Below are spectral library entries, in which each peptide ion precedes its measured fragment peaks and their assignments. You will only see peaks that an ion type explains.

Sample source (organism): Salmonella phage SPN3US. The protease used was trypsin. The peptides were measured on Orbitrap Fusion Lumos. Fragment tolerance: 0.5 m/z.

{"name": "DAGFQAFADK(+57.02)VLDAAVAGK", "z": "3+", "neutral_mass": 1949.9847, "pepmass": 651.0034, "mz_array": [120.12,147.13,159.11,186.18,204.15,244.07,275.19,357.21,363.18,374.21,391.08,445.30,514.93,516.29,572.28,607.82,631.30,681.47,716.86,744.34,781.01,843.42,882.80], "intensity_array": [100.0,18.2,98.2,22.5,39.1,66.0,58.2,12.3,22.9,21.6,17.7,11.7,30.1,32.9,13.2,31.4,28.8,46.9,54.0,39.8,23.0,25.8,26.6], "annotation": ["imm F","y1","a2","y2-H2O","y2","b3","y3","y4-NH3","a4","y4","b4","y5","y10²⁺","y6","y11²⁺ or b6-H2O","y12²⁺","y7","y13²⁺","y14²⁺","y8","y15²⁺","y9","y17²⁺"]}
Conf.: 90%

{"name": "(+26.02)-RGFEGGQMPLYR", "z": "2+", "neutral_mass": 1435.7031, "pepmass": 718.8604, "mz_array": [136.10,175.05,183.10,223.14,321.15,516.21,531.26,548.31,679.39,758.31,861.34,889.37,921.39,1032.43,1050.37], "intensity_array": [61.1,100.0,46.7,15.4,33.4,20.1,27.6,47.0,14.3,33.8,23.0,34.3,37.7,17.7,13.9], "annotation": ["imm Y","y1","b1","b2-NH3","y2-NH3","b4","y4-NH3","y4","y5","b7","a8","b8","y8","y9-H2O","y9"]}
Conf.: 85%